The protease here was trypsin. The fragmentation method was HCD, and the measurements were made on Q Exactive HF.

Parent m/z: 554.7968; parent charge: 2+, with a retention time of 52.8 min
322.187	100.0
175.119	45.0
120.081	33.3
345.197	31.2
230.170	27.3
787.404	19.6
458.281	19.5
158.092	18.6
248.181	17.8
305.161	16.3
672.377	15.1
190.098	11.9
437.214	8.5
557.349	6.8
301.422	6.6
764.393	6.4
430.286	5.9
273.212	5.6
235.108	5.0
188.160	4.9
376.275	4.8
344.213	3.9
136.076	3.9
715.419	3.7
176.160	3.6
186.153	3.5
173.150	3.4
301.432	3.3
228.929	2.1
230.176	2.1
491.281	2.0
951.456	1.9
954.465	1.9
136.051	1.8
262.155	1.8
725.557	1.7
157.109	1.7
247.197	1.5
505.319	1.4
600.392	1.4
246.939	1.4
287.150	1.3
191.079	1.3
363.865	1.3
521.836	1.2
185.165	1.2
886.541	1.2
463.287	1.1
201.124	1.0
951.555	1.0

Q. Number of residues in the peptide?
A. The peptide is 7 residues long.

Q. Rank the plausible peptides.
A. [TMT6plex]-DLVDDFR
Estimated confidence: high, 99%
Other possibilities: n/a

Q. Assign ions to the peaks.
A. 175.119 -> y1 | 322.187 -> y2 | 437.214 -> y3 | 764.393 -> y6 | 345.197 -> b1 | 458.281 -> b2 | 557.349 -> b3 | 672.377 -> b4 | 787.404 -> b5 | 157.109 -> y1-H2O | 158.092 -> y1-NH3 | 305.161 -> y2-NH3 | 430.286 -> a2 | 120.081 -> imm(F) | 230.170 -> whole tag

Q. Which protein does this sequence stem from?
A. RAD50-interacting protein 1 (Rint1, Q8BZ36), residues 511 to 517.